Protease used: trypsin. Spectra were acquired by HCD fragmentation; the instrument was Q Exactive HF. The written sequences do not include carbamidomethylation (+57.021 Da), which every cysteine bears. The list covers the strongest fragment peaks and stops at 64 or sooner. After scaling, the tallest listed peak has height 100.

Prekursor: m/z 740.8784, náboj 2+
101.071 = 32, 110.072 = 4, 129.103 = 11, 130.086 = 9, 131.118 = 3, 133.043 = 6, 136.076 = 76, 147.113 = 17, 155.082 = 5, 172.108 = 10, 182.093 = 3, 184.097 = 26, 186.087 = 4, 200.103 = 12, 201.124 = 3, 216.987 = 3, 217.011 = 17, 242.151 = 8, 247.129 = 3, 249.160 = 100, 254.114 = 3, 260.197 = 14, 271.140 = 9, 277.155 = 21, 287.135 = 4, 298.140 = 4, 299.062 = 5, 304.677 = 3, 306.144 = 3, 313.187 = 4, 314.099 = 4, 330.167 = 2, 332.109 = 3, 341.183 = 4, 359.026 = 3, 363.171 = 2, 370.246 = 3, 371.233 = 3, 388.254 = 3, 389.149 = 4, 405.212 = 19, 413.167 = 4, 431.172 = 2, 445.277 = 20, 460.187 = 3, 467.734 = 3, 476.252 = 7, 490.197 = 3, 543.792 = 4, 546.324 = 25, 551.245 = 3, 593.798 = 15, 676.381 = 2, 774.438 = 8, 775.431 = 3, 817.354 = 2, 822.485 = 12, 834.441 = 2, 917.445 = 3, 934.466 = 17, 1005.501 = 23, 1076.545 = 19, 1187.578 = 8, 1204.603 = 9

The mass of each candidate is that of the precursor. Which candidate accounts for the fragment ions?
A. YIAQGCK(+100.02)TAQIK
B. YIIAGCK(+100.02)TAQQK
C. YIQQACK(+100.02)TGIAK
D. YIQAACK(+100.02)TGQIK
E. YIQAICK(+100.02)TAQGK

D
A count of matched b and y ions gives 7 for A, 3 for B, 6 for C, 14 for D and 7 for E.

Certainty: 99%
Assignments: 101.071 Imm-Q, 129.103 y1-H2O, 130.086 y1-NH3, 133.043 Imm-C(cam), 136.076 Imm-Y, 147.113 y1, 172.108 int(QA-CO), 186.087 int(GQ), 200.103 int(QA), 242.151 int(IQ), 249.160 a2, 260.197 y2, 271.140 int(QAA), 277.155 b2, 287.135 int(TGQ), 313.187 int(IQA), 330.167 int(K(+100.02)T), 370.246 y3-H2O, 371.233 y3-NH3, 388.254 y3, 389.149 int(CK(+100.02)), 405.212 b3, 431.172 int(QAAC), 445.277 y4, 460.187 int(ACK(+100.02)), 467.734 y7^2, 476.252 b4, 490.197 int(CK(+100.02)T), 546.324 y5, 593.798 y10-H2O^2, 774.438 y6, 917.445 y7-NH3, 934.466 y7, 1005.501 y8, 1076.545 y9, 1187.578 y10-NH3, 1204.603 y10